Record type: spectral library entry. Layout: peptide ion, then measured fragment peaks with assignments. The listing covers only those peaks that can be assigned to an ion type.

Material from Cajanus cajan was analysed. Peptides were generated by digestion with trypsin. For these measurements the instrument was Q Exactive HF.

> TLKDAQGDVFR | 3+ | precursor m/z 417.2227
1) 907.426 [36] "y8"
2) 890.399 [23] "y8-NH3"
3) 792.400 [20] "y7"
4) 721.362 [9] "y6"
5) 704.336 [23] "y6-NH3"
6) 593.304 [67] "y5"
7) 536.283 [20] "y4"
8) 529.296 [8] "b5"
9) 509.751 [8] "y9-NH3++"
10) 458.259 [9] "b4"
11) 421.255 [76] "y3"
12) 357.212 [8] "internal-LKD"
13) 322.188 [57] "y2"
14) 315.165 [11] "internal-KDA"
15) 305.160 [22] "y2-NH3"
16) 244.129 [11] "internal-KD"
17) 215.139 [16] "b2"
18) 197.128 [7] "b2-H2O"
19) 187.144 [100] "a2"
20) 175.119 [61] "y1"
21) 158.092 [13] "y1-NH3"
Confidence: 0.99

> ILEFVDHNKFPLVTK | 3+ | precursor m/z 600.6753
1) 1198.659 [21] "y10"
2) 946.575 [12] "y8"
3) 843.964 [20] "y14++"
4) 832.531 [9] "y7"
5) 787.422 [35] "y13++"
6) 778.417 [22] "y13-H2O++"
7) 722.901 [32] "y12++"
8) 704.437 [10] "y6"
9) 649.370 [8] "y11++"
10) 557.365 [43] "y5"
11) 542.318 [22] "y9++"
12) 347.229 [27] "y3"
13) 310.212 [8] "internal-PLV"
14) 277.118 [7] "internal-EF"
15) 253.095 [8] "internal-DH"
16) 249.123 [18] "internal-EF-CO"
17) 248.160 [62] "y2"
18) 243.134 [20] "internal-LE"
19) 230.150 [8] "y2-H2O"
20) 227.176 [33] "b2"
21) 215.139 [31] "internal-LE-CO"
22) 211.144 [22] "internal-PL"
23) 201.123 [8] "internal-VT"
24) 199.181 [100] "a2"
25) 183.150 [29] "internal-PL-CO"
26) 147.113 [38] "y1"
27) 130.087 [11] "y1-NH3"
Confidence: 0.99

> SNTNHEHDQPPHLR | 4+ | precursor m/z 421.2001
1) 999.511 [5] "y8"
2) 862.455 [5] "y7"
3) 747.426 [17] "y6"
4) 730.402 [23] "y6-NH3"
5) 619.367 [98] "y5"
6) 602.343 [5] "y5-NH3"
7) 522.315 [100] "y4"
8) 519.197 [5] "internal-HEHD"
9) 505.287 [6] "y4-NH3"
10) 500.261 [6] "y8++"
11) 425.262 [25] "y3"
12) 381.152 [6] "internal-NHE"
13) 365.704 [6] "y6-NH3++"
14) 363.139 [4] "internal-NHE-H2O"
15) 310.187 [48] "y5++"
16) 288.203 [21] "y2"
17) 267.110 [13] "internal-HE"
18) 261.661 [13] "y4++"
19) 253.094 [6] "internal-HD"
20) 251.150 [6] "internal-HL"
21) 249.099 [6] "internal-HE-H2O"
22) 235.119 [14] "internal-PH"
23) 223.156 [5] "internal-HL-CO"
24) 202.082 [13] "b2"
25) 185.056 [4] "b2-NH3"
26) 175.119 [32] "y1"
27) 174.088 [4] "a2"
Confidence: 0.99

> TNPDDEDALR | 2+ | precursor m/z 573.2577
1) 930.418 [100] "y8"
2) 833.365 [57] "y7"
3) 718.338 [55] "y6"
4) 643.223 [3] "internal-PDDEDA"
5) 603.310 [24] "y5"
6) 585.300 [3] "y5-H2O"
7) 474.268 [13] "y4"
8) 465.712 [26] "y8++"
9) 359.240 [29] "y3"
10) 328.114 [11] "internal-PDD"
11) 296.123 [3] "b3-NH3"
12) 288.203 [3] "y2"
13) 216.098 [20] "b2"
14) 213.087 [7] "internal-PD"
15) 199.072 [10] "b2-NH3"
16) 188.103 [2] "a2"
17) 185.093 [11] "internal-PD-CO"
18) 175.119 [29] "y1"
19) 158.093 [4] "y1-NH3"
Confidence: 0.99

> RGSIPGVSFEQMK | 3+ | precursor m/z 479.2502
1) 925.448 [9] "y8"
2) 769.355 [34] "y6"
3) 736.410 [4] "b8-H2O"
4) 682.322 [13] "y5"
5) 667.389 [10] "b7"
6) 639.394 [26] "a7"
7) 568.320 [100] "b6"
8) 551.293 [4] "b6-NH3"
9) 540.325 [26] "a6"
10) 535.254 [17] "y4"
11) 517.244 [12] "y4-H2O"
12) 492.209 [5] "internal-SFEQ"
13) 414.246 [43] "b4"
14) 406.212 [6] "y3"
15) 405.178 [5] "internal-FEQ"
16) 389.185 [12] "y3-NH3"
17) 388.201 [9] "y3-H2O"
18) 386.251 [37] "a4"
19) 364.150 [6] "internal-SFE"
20) 301.162 [10] "b3"
21) 278.153 [12] "y2"
22) 258.109 [10] "internal-EQ"
23) 240.098 [9] "internal-EQ-H2O"
24) 235.108 [11] "internal-SF"
25) 207.113 [26] "internal-SF-CO"
26) 201.123 [5] "internal-SI"
27) 155.082 [10] "internal-PG"
28) 147.113 [14] "y1"
29) 130.086 [20] "y1-NH3"
Confidence: 0.99